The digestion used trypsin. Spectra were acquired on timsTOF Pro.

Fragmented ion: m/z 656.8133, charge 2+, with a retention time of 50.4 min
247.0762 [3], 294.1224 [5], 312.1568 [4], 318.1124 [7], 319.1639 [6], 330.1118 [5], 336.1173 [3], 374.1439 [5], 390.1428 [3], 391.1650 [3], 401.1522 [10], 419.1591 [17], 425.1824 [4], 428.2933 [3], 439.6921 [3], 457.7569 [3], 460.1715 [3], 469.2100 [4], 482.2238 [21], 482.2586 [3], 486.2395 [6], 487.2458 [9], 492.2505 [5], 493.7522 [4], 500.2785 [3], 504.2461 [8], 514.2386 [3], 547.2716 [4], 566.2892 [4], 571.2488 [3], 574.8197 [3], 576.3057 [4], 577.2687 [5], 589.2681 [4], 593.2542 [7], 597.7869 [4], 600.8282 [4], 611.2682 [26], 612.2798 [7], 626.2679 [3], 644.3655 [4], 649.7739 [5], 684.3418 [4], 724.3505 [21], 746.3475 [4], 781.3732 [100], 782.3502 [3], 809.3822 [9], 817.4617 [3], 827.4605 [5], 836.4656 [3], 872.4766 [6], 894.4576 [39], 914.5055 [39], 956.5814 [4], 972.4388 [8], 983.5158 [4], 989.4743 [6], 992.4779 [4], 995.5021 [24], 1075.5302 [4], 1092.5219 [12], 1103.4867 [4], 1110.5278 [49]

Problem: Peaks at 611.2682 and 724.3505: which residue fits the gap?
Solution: Subtraction gives 113.0823, which matches the residue mass of leucine or isoleucine (L/I) (113.0841).

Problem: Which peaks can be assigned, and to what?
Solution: 319.16: y3 +GDK, 482.22: y4 +Y, 611.27: y5 +E, 724.35: y6 +I, 781.37: y7 +G, 894.46: y8 +L, 995.50: y9 +T, 1110.53: y10 +D, 318.11: b3 +AMD, 419.16: b4 +T, 589.27: b6 +LG, 593.25: y5-H2O, 1092.52: y10-H2O, 612.28: y11-H2O 2+, 401.15: b4-H2O, 514.24: b5-H2O, 571.25: b6-H2O, 684.34: b7-H2O, 391.17: a4, 247.08: internal MD, 336.12: internal YGD

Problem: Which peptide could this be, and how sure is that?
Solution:
* AMDTLGIEYGDK	0.99

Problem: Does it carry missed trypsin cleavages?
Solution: Zero.

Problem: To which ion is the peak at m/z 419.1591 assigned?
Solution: The signal at m/z 419.1591 corresponds to b4, namely the first 4 residues (AMDT), charge 1+.